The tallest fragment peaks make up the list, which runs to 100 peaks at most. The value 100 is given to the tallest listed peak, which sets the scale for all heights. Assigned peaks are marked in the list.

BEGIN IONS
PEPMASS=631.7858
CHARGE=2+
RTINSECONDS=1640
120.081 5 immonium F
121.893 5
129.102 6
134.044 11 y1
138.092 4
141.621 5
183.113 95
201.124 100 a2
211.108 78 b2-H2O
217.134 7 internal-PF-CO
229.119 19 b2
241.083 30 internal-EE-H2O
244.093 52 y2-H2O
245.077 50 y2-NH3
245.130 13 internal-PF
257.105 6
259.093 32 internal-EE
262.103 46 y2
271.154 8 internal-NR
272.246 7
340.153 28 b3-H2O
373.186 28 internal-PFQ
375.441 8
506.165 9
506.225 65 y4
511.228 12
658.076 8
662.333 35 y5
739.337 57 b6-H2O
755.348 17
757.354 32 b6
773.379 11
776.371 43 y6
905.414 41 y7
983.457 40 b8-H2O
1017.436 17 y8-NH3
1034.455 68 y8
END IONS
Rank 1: EVEENRPFQN[Deamidated], highly likely; EVEENRPFQ[Deamidated]N, less likely
Modifications: deamidation on N10 | Precursor error: -0.4 ppm | Share of listed intensity explained: 82% | Cleavages seen: 7 of 9 | Protein match: Protocadherin beta-7 (PCDHB7, Q9Y5E2) | Location: 780-789 | Organism: Homo sapiens | Observed mass: 1261.557 Da

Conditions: The sample under study is from Homo sapiens. The experiment used HCD for fragmentation.